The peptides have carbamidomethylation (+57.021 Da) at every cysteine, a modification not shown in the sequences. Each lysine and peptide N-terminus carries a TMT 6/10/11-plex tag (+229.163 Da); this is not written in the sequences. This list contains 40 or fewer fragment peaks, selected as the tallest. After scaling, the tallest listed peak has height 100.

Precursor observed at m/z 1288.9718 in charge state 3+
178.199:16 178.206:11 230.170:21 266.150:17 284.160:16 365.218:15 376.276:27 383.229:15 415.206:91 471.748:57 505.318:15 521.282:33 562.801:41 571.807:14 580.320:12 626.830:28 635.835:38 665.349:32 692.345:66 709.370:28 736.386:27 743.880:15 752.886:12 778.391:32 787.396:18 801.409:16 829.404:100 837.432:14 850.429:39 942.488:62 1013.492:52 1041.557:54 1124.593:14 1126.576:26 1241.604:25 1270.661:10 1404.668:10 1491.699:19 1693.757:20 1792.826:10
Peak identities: 376.28 y1 +K; 505.32 y2 +E; 665.35 y3 +C; 736.39 y4 +A; 850.43 y5 +N; 1013.49 y6 +Y; 1126.58 y7 +I; 1241.60 y8 +D; 1404.67 y9 +Y; 1491.70 y10 +S; 1693.76 y12 +SD; 1792.83 y13 +V; 692.35 b4; 829.40 b5 +H; 415.21 b5^2+; 942.49 b6 +I; 471.75 b6^2+; 1041.56 b7 +V; 521.28 b7^2+; 571.81 b8^2+ +T; 1270.66 b9 +Q; 635.84 b9^2+; 709.37 b10^2+ +F; 752.89 b11^2+ +S; 1124.59 b8-H2O; 562.80 b8-H2O^2+; 626.83 b9-H2O^2+; 743.88 b11-H2O^2+; 787.40 b12-H2O^2+; 801.41 a5; 266.15 int SVP-H2O; 284.16 int SVP; 383.23 int SVPV; 230.17 cleaved tag
Peptide matches: {"DAFEHIVTQFSSVPVSVVSDSYDIYNACEK": "99%"}
Molecular formula: C167[13C]8H264N38[15N]2O56S
Monoisotopic mass: 3863.8970 Da
Error: -0.9 ppm
Matched intensity: 91%
Bond coverage: 20 of 29
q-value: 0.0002
Protein: Nicotinamide phosphoribosyltransferase (Nampt, Q99KQ4)
Position in protein: 260-289
Species: Mus musculus

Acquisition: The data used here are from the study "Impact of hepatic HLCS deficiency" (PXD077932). Species: Mus musculus. Sample details: run type: fraction series; material: liver; genotype: Hlcs floxed; time: 24 h fasted; tmt mix: eGFP-injected control and iCre-injected Hlcs liver knockout; fraction: 10. The peptides result from digestion with trypsin. Fragment spectra were generated by HCD and measured on Orbitrap Fusion Lumos.